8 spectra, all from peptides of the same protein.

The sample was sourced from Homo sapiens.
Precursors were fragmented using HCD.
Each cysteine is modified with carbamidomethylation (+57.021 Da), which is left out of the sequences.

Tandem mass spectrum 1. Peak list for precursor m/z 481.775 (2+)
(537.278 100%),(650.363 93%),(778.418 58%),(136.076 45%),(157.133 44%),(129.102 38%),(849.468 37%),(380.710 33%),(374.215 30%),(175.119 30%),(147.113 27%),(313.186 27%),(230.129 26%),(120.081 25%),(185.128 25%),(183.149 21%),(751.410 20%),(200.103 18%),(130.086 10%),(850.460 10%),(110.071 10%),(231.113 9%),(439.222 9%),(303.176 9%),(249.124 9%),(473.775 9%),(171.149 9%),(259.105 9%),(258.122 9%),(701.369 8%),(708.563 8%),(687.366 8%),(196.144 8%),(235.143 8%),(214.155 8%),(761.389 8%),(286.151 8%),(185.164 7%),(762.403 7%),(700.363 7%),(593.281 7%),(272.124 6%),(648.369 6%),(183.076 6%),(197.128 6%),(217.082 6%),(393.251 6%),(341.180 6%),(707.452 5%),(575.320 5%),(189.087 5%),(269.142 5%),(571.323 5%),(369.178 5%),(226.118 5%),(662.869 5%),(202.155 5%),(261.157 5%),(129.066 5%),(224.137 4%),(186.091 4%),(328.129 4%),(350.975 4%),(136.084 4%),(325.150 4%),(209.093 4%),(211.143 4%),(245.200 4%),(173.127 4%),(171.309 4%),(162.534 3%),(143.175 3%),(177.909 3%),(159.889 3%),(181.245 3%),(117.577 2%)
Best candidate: LAQIYAQR, very strong
Matched peaks:
136.076: Imm-Y
157.133: a2
175.119: y1
185.128: b2
200.103: int AQ
269.142: y4(2+)
286.151: y2-NH3
303.176: y2
313.186: b3
374.215: y3
537.278: y4
571.323: b5-H2O
650.363: y5
761.389: y6-NH3
778.418: y6

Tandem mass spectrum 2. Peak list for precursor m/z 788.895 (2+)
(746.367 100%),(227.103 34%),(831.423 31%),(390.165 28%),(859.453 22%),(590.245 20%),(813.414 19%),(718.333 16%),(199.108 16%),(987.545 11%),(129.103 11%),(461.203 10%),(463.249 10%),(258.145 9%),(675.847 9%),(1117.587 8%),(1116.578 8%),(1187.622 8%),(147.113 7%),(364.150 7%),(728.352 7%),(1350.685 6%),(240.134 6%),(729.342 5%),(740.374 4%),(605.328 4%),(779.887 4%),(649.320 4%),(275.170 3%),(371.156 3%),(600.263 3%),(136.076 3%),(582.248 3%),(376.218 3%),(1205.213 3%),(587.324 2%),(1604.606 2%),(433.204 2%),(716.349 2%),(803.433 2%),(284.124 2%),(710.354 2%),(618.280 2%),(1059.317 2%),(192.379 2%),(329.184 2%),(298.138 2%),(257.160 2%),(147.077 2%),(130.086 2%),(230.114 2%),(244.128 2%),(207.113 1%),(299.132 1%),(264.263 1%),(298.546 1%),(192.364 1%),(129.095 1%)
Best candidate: PEYAEKIPGESTQK, very strong
Matched peaks:
129.103: y1-H2O
130.086: y1-NH3
136.076: Imm-Y
147.113: y1
199.108: a2
227.103: b2
230.114: int TQ
257.160: y2-H2O
258.145: y2-NH3
275.170: y2
284.124: int PGE
329.184: int AEK
364.150: int EYA
371.156: int PGES
376.218: y3
390.165: b3
433.204: a4
461.203: b4
463.249: y4
590.245: b5
600.263: int PGESTQ
649.320: y6
675.847: y12(2+)
718.333: b6
728.352: y7-H2O
729.342: y7-NH3
740.374: y13(2+)
746.367: y7
779.887: precursor-H2O(2+)
803.433: a7
813.414: b7-H2O
831.423: b7
859.453: y8
987.545: y9
1116.578: y10
1117.587: y10+i
1187.622: y11
1350.685: y12

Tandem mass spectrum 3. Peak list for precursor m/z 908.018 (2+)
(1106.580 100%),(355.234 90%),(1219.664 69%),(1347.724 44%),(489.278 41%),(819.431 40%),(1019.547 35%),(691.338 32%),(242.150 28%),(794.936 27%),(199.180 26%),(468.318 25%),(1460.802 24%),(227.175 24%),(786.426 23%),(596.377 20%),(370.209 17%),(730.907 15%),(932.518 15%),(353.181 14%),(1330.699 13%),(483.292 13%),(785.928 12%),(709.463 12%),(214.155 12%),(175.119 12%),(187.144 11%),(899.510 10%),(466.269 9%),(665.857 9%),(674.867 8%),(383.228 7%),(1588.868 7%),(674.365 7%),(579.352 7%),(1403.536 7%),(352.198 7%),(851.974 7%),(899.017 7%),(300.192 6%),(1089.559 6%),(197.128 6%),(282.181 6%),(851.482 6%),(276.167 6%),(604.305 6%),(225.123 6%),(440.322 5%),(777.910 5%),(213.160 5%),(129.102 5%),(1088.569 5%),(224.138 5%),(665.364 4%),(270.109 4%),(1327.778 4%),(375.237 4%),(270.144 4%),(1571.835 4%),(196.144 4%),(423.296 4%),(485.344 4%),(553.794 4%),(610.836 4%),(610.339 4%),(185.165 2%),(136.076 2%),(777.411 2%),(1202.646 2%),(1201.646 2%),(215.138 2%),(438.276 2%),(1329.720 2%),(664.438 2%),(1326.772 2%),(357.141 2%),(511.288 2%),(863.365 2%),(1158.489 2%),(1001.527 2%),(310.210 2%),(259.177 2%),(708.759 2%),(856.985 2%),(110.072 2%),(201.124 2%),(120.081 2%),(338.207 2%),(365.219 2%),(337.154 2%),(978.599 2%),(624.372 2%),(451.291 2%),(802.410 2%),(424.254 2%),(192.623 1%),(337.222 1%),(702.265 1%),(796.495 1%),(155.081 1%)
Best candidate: LIQLQISSIKSDNVTR, very strong
Matched peaks:
175.119: y1
199.180: a2
201.124: int IS
214.155: int IQ-CO
227.175: b2
242.150: int IQ
276.167: y2
337.222: b3-H2O
338.207: b3-NH3
355.234: b3
370.209: int QLQ
375.237: y3
440.322: a4
451.291: b4-NH3
468.318: b4
483.292: int IQLQ
489.278: y4
553.794: y10(2+)
579.352: b5-NH3
596.377: b5
604.305: y5
610.339: y11(2+)
610.836: y11(2+)+i
665.364: y12-H2O(2+)
665.857: y12-NH3(2+)
674.365: y12(2+)
674.867: y12(2+)+i
691.338: y6
709.463: b6
730.907: y13(2+)
785.928: y14-H2O(2+)
786.426: y14-NH3(2+)
794.936: y14(2+)
796.495: b7
802.410: y7-NH3
819.431: y7
851.482: y15(2+)
899.017: precursor-H2O(2+)
899.510: precursor-NH3(2+)
932.518: y8
978.599: b9-H2O
1019.547: y9
1088.569: y10-H2O
1089.559: y10-NH3
1106.580: y10
1201.646: y11-H2O
1202.646: y11-NH3
1219.664: y11
1326.772: b12
1329.720: y12-H2O
1330.699: y12-NH3
1347.724: y12
1460.802: y13
1571.835: y14-NH3
1588.868: y14

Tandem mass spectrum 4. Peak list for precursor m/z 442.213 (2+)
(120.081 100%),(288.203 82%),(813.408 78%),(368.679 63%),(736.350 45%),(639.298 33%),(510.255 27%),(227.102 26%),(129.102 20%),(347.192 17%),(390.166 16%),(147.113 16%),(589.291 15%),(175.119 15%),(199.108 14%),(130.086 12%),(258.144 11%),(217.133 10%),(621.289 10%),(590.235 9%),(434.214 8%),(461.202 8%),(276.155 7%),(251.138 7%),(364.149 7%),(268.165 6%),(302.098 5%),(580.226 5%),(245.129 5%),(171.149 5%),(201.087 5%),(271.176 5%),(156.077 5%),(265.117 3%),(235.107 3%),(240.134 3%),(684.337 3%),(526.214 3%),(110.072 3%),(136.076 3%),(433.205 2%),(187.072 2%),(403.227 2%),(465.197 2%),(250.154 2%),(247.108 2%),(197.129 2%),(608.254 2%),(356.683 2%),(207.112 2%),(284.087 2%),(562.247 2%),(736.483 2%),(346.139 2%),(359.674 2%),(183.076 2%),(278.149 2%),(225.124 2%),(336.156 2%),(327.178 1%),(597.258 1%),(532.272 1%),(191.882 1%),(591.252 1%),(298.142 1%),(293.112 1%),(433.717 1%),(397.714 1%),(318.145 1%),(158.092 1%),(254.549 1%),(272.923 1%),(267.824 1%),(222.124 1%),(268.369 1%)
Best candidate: FPEYAEK, very strong
Matched peaks:
120.081: Imm-F
129.102: y1-H2O
130.086: y1-NH3
136.076: Imm-Y
147.113: y1
183.076: int AE-H2O
199.108: int PE-CO
201.087: int AE
207.112: int YA-CO
217.133: a2
227.102: int PE
235.107: int YA
245.129: b2
258.144: y2-H2O
265.117: int EY-CO
276.155: y2
293.112: int EY
346.139: int EYA-H2O
347.192: y3
359.674: y6-H2O(2+)
364.149: int EYA
368.679: y6(2+)
390.166: int PEY
433.205: precursor-H2O(2+)
461.202: int PEYA
510.255: y4
621.289: y5-H2O
639.298: y5
736.350: y6

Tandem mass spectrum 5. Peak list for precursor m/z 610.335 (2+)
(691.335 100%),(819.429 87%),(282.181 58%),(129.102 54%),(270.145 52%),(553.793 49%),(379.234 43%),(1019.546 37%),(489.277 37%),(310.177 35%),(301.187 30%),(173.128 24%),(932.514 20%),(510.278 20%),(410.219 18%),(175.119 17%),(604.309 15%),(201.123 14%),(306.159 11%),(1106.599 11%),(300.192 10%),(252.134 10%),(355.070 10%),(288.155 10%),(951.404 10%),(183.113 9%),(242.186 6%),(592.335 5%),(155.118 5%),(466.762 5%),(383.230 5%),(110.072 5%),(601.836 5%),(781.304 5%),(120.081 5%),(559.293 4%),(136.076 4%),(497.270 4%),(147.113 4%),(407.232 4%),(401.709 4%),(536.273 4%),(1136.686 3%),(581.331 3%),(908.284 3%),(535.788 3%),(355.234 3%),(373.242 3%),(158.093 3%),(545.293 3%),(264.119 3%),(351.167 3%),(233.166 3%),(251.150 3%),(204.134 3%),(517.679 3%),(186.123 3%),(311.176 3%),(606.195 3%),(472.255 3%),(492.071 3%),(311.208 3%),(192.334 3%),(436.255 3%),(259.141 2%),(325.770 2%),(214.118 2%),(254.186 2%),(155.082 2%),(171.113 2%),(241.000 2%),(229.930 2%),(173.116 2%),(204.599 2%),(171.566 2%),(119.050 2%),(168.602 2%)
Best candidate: ISSIKSDNVTR, very strong
Matched peaks:
158.093: y1-NH3
173.128: a2
175.119: y1
183.113: b2-H2O
186.123: int NV-CO
201.123: b2
214.118: int NV
242.186: int IK
259.141: y2-NH3
270.145: b3-H2O
288.155: b3
383.230: b4-H2O
401.709: y7-NH3(2+)
410.219: y7(2+)
466.762: y8(2+)
472.255: y4-NH3
489.277: y4
510.278: y9(2+)
553.793: y10(2+)
604.309: y5
691.335: y6
819.429: y7
932.514: y8
1019.546: y9

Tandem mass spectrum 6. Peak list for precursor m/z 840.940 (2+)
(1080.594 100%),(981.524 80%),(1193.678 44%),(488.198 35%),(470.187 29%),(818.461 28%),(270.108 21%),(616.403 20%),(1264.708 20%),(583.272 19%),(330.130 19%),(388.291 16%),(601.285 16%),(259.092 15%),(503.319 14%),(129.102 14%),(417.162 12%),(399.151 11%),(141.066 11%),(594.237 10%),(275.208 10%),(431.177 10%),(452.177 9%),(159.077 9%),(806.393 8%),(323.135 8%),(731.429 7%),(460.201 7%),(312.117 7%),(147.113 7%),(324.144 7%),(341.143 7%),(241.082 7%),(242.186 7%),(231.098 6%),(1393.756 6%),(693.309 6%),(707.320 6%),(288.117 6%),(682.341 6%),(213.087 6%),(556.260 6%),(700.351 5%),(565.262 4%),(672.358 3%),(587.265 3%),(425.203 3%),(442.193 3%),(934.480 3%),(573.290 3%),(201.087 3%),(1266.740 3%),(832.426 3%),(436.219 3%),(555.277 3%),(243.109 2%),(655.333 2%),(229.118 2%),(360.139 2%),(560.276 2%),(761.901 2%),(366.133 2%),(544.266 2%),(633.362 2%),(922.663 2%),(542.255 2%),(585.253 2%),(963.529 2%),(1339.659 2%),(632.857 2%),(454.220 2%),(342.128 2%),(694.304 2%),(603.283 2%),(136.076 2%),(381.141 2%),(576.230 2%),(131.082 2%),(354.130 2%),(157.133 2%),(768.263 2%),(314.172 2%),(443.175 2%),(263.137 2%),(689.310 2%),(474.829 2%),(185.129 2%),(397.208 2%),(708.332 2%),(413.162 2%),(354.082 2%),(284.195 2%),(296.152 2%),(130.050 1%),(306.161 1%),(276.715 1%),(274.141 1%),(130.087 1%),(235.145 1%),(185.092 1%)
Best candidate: GTEEAIVYSDIDLKK, very strong
Matched peaks:
129.102: y1-H2O
130.087: y1-NH3
131.082: a2
136.076: Imm-Y
141.066: b2-H2O
147.113: y1
157.133: int AI-CO
159.077: b2
185.129: int AI
201.087: int EA
213.087: int TE-H2O
229.118: int DI
231.098: int TE
235.145: int VY-CO
241.082: int EE-H2O
242.186: int LK
259.092: int EE
263.137: int VY
270.108: b3-H2O
275.208: y2
284.195: int AIV
288.117: b3
312.117: int EEA-H2O
314.172: int EAI
330.130: int EEA
342.128: int TEE-H2O
360.139: int TEE
388.291: y3
399.151: b4-H2O
417.162: b4
431.177: int TEEA
460.201: a5
470.187: b5-H2O
488.198: b5
503.319: y4
573.290: a6
583.272: b6-H2O
601.285: b6
616.403: y5
632.857: y11(2+)
633.362: y11(2+)+i
672.358: a7
682.341: b7-H2O
700.351: b7
731.429: y6
761.901: y13(2+)
818.461: y7
832.426: precursor-NH3(2+)
981.524: y8
1080.594: y9
1193.678: y10
1264.708: y11
1393.756: y12

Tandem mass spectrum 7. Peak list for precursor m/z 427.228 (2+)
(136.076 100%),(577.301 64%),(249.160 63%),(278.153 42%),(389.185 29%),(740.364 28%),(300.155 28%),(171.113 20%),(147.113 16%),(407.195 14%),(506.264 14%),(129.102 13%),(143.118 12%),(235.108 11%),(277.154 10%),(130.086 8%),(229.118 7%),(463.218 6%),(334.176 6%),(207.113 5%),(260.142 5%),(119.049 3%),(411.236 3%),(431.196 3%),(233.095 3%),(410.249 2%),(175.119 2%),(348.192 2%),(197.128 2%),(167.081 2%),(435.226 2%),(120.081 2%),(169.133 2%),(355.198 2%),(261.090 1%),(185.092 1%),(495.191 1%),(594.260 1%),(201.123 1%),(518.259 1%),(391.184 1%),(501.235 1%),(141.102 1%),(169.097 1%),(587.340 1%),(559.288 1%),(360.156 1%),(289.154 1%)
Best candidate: LYAVEMK, very strong
Matched peaks:
129.102: y1-H2O
130.086: y1-NH3
136.076: Imm-Y
143.118: int AV-CO
147.113: y1
171.113: int AV
201.123: int VE-CO
207.113: int YA-CO
229.118: int VE
233.095: int EM-CO
235.108: int YA
249.160: a2
260.142: y2-H2O
261.090: int EM
277.154: b2
278.153: y2
289.154: y5(2+)
300.155: int AVE
334.176: int YAV
348.192: b3
360.156: int VEM
389.185: y3-H2O
407.195: y3
431.196: int AVEM
463.218: int YAVE
506.264: y4
559.288: y5-H2O
577.301: y5
740.364: y6

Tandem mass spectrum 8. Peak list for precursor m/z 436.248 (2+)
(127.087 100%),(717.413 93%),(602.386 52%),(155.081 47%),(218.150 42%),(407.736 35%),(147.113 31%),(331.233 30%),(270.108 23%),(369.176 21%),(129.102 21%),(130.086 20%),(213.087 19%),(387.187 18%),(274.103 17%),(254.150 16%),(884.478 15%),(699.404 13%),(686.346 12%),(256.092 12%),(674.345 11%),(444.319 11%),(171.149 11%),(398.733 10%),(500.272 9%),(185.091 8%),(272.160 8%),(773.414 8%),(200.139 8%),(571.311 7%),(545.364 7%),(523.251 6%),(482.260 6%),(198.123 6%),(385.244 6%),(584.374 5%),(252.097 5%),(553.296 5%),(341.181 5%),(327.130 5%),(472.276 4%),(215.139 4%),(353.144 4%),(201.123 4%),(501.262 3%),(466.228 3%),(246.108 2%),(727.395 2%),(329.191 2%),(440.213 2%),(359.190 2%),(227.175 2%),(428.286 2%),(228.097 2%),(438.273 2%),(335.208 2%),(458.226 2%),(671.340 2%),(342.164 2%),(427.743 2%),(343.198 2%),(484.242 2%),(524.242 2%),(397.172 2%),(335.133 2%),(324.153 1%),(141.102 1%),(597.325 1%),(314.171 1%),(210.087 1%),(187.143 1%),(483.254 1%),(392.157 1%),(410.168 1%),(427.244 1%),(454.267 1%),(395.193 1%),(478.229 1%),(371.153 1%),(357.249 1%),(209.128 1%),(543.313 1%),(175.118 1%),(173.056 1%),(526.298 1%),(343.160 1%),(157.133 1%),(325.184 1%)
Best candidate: GPDGTLLAK, very strong
Matched peaks:
127.087: a2
129.102: y1-H2O
130.086: y1-NH3
147.113: y1
155.081: b2
173.056: int DG
185.091: int PD-CO
187.143: int TL-CO
200.139: y2-H2O
201.123: y2-NH3
213.087: int PD
215.139: int TL
218.150: y2
227.175: int LL
252.097: b3-H2O
254.150: int GTL-H2O
256.092: int DGT-H2O
270.108: b3
272.160: int GTL
274.103: int DGT
327.130: b4
331.233: y3
371.153: int PDGT
385.244: int GTLL
387.187: int DGTL
398.733: y8-H2O(2+)
407.736: y8(2+)
410.168: b5-H2O
427.244: precursor-H2O(2+)
444.319: y4
484.242: int PDGTL
523.251: b6-H2O
545.364: y5
584.374: y6-H2O
597.325: int PDGTLL
602.386: y6
699.404: y7-H2O
717.413: y7

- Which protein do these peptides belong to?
  Omega-amidase NIT2 (NIT2, Q9NQR4).

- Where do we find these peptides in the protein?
  LIQLQISSIKSDNVTR (8-23), ISSIKSDNVTR (13-23), FPEYAEK (54-60), PEYAEKIPGESTQK (55-68), GPDGTLLAK (101-109), LAQIYAQR (161-168), GTEEAIVYSDIDLKK (236-250), LYAVEMK (268-274).

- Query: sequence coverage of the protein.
  Residues covered: 70; residues in the protein: 276; coverage: 25%.